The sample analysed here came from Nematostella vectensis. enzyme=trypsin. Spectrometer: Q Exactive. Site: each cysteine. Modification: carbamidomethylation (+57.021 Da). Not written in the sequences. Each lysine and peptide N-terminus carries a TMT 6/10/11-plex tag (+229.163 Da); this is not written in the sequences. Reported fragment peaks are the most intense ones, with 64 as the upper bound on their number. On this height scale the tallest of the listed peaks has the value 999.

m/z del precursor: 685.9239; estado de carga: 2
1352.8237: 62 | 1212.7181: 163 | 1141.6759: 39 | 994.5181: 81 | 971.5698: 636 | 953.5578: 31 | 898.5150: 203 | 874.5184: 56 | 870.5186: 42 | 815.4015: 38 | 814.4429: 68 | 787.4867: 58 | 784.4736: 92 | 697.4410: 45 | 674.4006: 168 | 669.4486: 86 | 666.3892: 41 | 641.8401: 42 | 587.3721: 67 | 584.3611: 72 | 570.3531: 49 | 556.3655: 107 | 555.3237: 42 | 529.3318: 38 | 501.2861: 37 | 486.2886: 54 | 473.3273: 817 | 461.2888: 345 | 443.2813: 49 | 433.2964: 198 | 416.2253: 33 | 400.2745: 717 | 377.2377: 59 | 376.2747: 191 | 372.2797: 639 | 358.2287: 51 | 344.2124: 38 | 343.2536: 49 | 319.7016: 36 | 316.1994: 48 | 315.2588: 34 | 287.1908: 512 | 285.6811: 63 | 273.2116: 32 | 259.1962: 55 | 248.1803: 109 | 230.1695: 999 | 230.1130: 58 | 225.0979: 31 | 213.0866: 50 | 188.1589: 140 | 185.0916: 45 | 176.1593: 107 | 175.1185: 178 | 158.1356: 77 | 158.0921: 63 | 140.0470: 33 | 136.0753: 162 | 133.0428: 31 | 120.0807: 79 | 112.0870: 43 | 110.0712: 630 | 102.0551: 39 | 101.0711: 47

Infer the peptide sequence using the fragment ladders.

Precursor m/z = 685.9239, charge = 2+, neutral mass = 1369.833 Da.

y ions in order from the C-terminus, measured from water plus a proton (19.018):
y1 376.2747: +357.2569 = K(+229.16)
y2 473.3273: +97.0526 = P
y3 587.3721: +114.0448 = N
y4 674.4006: +87.0285 = S
y5 787.4867: +113.0861 = L/I
y6 874.5184: +87.0317 = S
y7 971.5698: +97.0514 = P
MH+ exceeds the last y ion by 399.27, corresponding to a gap that could be A + V, or G + L/I, after taking off the terminal +229.16

b ions: N-terminus first, starting mass one proton (1.007):
b1 287.1908: +286.1835 = G with the terminal +229.16
b2 400.2745: +113.0837 = L/I
b4 584.3611: +184.0866 = a gap that could be P + S
b5 697.4410: +113.0799 = L/I
b6 784.4736: +87.0326 = S
b7 898.5150: +114.0414 = N
End of the b ladder to MH+ - H2O: 454.31 = a gap that could be K(+229.16) + P

The matched sequence, GIPSLSNPK, has a theoretical mass of 1369.833 Da. The masses do not tell L from I, so that choice is not read from the ladders.

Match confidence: 99%
Fragment ions:
y1	376.2747
y2	473.3273
y3	587.3721
y4	674.4006
y5	787.4867
y6	874.5184
y7	971.5698
y7++	486.2886
b1	287.1908
b2	400.2745
b4	584.3611
b5	697.4410
b6	784.4736
b7	898.5150
y7-H2O	953.5578
a1	259.1962
a2	372.2797
a4	556.3655
a5	669.4486
a7	870.5186
internal PS	185.0916
whole tag	230.1695